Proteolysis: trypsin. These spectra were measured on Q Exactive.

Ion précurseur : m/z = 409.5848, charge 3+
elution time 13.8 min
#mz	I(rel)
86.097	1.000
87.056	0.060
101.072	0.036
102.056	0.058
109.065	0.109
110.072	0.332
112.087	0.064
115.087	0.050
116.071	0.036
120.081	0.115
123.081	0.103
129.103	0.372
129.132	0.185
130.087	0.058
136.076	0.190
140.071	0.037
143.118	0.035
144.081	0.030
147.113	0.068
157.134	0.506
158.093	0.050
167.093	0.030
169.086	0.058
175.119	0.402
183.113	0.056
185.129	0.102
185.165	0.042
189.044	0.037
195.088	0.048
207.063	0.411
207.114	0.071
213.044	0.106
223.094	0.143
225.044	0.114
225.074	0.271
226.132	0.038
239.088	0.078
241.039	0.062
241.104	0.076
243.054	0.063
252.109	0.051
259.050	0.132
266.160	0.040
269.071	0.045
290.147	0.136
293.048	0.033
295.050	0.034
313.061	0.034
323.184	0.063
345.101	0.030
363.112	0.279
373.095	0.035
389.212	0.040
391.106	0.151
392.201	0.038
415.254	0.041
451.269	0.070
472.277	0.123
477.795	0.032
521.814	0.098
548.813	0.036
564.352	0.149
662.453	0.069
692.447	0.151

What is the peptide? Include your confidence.
- AIVGGHKLYLR, probability 0.99

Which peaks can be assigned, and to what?
86.097 = L/I immonium | 157.134 = a2 | 175.119 = y1 | 110.072 = H immonium | 136.076 = Y immonium | 692.447 = y5 | 564.352 = y4 | 472.277 = y8^2 | 185.129 = b2 | 521.814 = y9^2 | 451.269 = y3 | 112.087 = R-NH3 immonium | 323.184 = internal-GHK | 252.109 = internal-GGH | 158.093 = y1-NH3 | 195.088 = internal-GH | 415.254 = y6^2 | 266.160 = internal-HK | 167.093 = internal-GH-CO

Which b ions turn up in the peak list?
b2.

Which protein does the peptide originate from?
Vitamin B12-dependent ribonucleotide reductase (nrdJ, A0A0K2GCN6), residues 957 to 967.

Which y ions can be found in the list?
y1, y3, y4, y5, y6, y8 and y9.

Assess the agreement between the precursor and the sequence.
Compared with the calculated m/z (409.5838), the error amounts to +2.5 ppm.